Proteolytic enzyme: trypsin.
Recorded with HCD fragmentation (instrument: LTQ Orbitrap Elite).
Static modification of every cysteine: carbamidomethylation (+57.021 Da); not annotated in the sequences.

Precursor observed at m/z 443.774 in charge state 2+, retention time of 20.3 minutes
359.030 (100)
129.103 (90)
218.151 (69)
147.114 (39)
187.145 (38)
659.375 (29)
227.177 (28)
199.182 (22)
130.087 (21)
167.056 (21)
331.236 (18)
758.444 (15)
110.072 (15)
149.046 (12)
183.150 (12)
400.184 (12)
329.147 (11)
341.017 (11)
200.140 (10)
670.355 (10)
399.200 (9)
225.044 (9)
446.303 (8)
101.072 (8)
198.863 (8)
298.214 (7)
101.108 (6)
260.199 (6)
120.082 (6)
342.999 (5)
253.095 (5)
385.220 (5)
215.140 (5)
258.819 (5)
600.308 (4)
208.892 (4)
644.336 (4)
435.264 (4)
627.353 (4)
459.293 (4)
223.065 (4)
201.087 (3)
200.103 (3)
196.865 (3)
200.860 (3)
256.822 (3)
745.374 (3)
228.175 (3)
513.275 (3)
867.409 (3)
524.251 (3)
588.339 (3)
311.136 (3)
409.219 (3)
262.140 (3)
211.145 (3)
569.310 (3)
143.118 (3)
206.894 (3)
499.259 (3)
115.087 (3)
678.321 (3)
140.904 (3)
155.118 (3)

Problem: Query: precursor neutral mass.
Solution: 885.533 Da [(m/z − 1.00728) × 2].

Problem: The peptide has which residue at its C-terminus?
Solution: Lysine, symbol K.

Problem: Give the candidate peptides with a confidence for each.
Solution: KVAEQALK
Assignment confidence: very high

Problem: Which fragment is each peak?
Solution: y1 147.114, y2 260.199, y3 331.236, y4 459.293, y5 588.339, y6 659.375, y7 758.444, b2 228.175, b6 627.353, y1-H2O 129.103, y1-NH3 130.087, b2-NH3 211.145, a1 101.108, precursor-NH3++ 435.264, AEQ-H2O internal 311.136, AEQ internal 329.147, AEQA internal 400.184, imm Q 101.072

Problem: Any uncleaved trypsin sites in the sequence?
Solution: 1 (after K1).

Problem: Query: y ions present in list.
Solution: y1, y2, y3, y4, y5, y6 and y7.

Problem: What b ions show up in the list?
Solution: b2 and b6.

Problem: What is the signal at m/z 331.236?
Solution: It is y3 at m/z 331.236: the last 3 residues (ALK), charge 1+.